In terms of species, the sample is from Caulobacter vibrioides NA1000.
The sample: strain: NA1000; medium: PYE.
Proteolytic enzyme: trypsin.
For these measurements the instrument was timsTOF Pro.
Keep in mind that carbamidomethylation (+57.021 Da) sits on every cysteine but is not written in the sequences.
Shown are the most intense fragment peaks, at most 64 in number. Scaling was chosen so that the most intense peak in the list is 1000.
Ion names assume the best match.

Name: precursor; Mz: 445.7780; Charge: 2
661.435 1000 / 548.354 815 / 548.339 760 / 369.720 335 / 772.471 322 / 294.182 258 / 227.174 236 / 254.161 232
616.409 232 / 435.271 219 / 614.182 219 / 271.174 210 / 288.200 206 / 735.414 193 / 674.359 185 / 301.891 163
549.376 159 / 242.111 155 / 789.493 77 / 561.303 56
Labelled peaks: 288.200 is y2 +LR; 435.271 is y3 +F; 548.354 is y4 +L; 661.435 is y5 +L; 789.493 is y6 +Q; 271.174 is y2-NH3; 772.471 is y6-NH3; 227.174 is int(LL)
Proposed peptide: TQLLFLR (99%)
Modified residues: none
Elemental formula: C42H71N11O10
Calculated monoisotopic mass: 889.5385 Da
Precursor mass error: +3.3 ppm
Share of listed intensity explained: 51%
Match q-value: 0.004
Source protein: tRNA uridine 5-carboxymethylaminomethyl modification enzyme MnmG (mnmG, B8GW33)
Protein positions: 317-323
Observed mass: 889.541 Da
Termini: one end was not made by the enzyme